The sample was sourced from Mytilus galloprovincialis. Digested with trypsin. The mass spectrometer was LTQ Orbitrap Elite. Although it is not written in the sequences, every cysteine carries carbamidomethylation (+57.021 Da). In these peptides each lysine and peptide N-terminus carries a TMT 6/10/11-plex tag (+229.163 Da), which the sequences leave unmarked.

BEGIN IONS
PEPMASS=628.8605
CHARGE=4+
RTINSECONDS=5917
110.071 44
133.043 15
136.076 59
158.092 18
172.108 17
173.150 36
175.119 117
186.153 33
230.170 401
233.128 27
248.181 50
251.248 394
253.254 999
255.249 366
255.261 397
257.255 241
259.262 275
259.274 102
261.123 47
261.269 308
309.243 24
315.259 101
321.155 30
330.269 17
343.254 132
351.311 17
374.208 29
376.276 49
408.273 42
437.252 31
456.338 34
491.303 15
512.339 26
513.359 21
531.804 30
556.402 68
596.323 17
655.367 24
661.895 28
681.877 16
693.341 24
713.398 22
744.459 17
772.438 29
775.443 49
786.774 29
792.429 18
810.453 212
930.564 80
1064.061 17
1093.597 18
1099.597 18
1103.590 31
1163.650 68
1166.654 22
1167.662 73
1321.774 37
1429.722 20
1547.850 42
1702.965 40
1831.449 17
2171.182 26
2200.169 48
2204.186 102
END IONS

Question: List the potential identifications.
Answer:
- IKDDCTPGKPYIVYR - 0.99

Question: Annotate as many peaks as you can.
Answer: [(133.043, "imm(C(cam))"), (136.076, "imm(Y)"), (158.092, "y(1)-NH3"), (175.119, "y(1)"), (230.170, "whole tag"), (315.259, "a(1)"), (321.155, "y(2)-NH3"), (343.254, "b(1)"), (408.273, "b(3)(2+)"), (437.252, "y(3)"), (596.323, "b(6)(2+)"), (713.398, "y(5)"), (810.453, "y(6)"), (930.564, "b(4)"), (1321.774, "y(9)"), (1702.965, "b(9)")]

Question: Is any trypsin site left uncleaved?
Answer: No cut occurred after K2, so the count is 1.

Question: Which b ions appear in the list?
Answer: b1, b3, b4, b6 and b9.